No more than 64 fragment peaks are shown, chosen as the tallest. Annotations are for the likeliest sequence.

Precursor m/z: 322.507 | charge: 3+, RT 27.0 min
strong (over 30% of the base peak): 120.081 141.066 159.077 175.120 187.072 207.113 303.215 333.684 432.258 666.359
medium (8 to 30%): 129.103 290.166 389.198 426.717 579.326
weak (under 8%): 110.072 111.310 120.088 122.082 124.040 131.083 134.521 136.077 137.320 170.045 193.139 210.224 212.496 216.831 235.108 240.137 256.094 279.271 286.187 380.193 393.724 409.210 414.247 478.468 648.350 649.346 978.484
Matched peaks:
ion	m/z
y5	666.359
y2	303.215
y3	432.258
y5^2+	333.684
int(GE-28)	159.077
y1	175.120
int(GE)	187.072
immonium F	120.081
int(SF-28)	207.113
y4	579.326
y7^2+	426.717
y6-18^2+	389.198
y4^2+	290.166
y3-18	414.247
y2-17	286.187
int(SF)	235.108
y5-18	648.350
Best match: LGESFEKR
Estimated confidence: 99%
Molecular formula: C42H68N12O14
From protein: ELL-associated factor 1 (EAF1, Q96JC9)
Location: 18-25
Residues whose order the peaks leave open: G2-E3

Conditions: The sample under study is from Homo sapiens. Peptides were produced with trypsin as the protease. Ion dissociation was performed by HCD.